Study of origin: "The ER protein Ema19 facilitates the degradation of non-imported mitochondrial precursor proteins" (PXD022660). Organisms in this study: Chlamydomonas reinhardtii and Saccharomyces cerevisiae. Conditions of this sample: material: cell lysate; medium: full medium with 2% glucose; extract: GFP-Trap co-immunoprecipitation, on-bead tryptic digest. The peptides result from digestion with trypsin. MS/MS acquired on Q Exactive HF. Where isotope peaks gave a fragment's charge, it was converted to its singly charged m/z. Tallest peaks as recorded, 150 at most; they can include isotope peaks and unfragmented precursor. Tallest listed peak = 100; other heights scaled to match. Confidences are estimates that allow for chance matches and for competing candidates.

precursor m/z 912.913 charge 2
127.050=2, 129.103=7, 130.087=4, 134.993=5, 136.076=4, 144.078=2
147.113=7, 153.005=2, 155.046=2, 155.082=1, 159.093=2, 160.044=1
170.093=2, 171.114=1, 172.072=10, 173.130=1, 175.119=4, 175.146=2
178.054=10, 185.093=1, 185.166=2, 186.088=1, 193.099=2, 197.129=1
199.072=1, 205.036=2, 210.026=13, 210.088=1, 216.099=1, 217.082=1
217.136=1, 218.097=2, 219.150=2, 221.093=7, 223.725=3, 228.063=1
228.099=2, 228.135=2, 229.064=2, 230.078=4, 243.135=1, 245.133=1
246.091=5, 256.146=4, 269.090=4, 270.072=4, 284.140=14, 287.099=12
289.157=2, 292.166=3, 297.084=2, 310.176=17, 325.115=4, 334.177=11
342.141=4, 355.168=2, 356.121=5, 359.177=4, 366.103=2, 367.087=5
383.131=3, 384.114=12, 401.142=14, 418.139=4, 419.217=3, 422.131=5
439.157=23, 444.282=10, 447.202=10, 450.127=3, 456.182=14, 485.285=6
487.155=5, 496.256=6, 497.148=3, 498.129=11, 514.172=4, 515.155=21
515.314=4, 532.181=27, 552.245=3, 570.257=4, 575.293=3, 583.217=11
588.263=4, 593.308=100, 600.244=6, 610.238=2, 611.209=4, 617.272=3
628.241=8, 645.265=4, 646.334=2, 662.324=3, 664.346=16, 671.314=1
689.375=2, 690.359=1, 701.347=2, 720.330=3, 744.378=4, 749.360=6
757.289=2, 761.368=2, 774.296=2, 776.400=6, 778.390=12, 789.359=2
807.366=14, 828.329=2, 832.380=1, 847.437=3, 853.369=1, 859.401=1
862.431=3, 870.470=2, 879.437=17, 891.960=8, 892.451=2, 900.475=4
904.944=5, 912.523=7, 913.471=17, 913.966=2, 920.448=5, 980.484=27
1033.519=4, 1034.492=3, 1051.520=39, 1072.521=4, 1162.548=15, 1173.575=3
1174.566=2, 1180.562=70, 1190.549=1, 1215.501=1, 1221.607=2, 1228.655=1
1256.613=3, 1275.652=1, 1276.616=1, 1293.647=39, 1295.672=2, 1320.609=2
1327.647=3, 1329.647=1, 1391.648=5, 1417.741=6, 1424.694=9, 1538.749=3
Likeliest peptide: NGDNMIEATTNAPWYK - very high, 99%
Mods: none | Elemental formula: C79H117N21O27S | Intensity explained: 60% | Backbone bonds with an ion: 14 of 15 | Species: Saccharomyces cerevisiae | Termini: one end was not made by the enzyme | Order not shown by the fragments: N1-G2
Peaks accounted for: 147.113 is y1 | 310.176 is y2 | 496.256 is y3 | 593.308 is y4 | 664.346 is y5 | 778.390 is y6 | 879.437 is y7 | 980.484 is y8 | 1051.520 is y9 | 1180.562 is y10 | 1293.647 is y11 | 1424.694 is y12 | 172.072 is b2 | 287.099 is b3 | 401.142 is b4 | 532.181 is b5 | 645.265 is b6 | 129.103 is y1-H2O | 130.087 is y1-NH3 | 292.166 is y2-H2O | 761.368 is y6-NH3 | 1033.519 is y9-H2O | 1034.492 is y9-NH3 | 1162.548 is y10-H2O | 1276.616 is y11-NH3 | 155.046 is b2-NH3 | 269.090 is b3-H2O | 270.072 is b3-NH3 | 383.131 is b4-H2O | 384.114 is b4-NH3 | 514.172 is b5-H2O | 515.155 is b5-NH3 | 628.241 is b6-NH3 | 757.289 is b7-NH3 | 1215.501 is b12-NH3 | 144.078 is a2 | 617.272 is a6 | 186.088 is int(NA) | 216.099 is int(TN) | 217.136 is int(MI-CO) | 218.097 is int(NM-CO) | 230.078 is int(DN) | 243.135 is int(IE) | 245.133 is int(MI) | 246.091 is int(NM) | 256.146 is int(PW-CO) | 284.140 is int(PW) | 359.177 is int(NMI) | 418.139 is int(GDNM) | 447.202 is int(PWY) | 136.076 is imm(Y) | 159.093 is imm(W)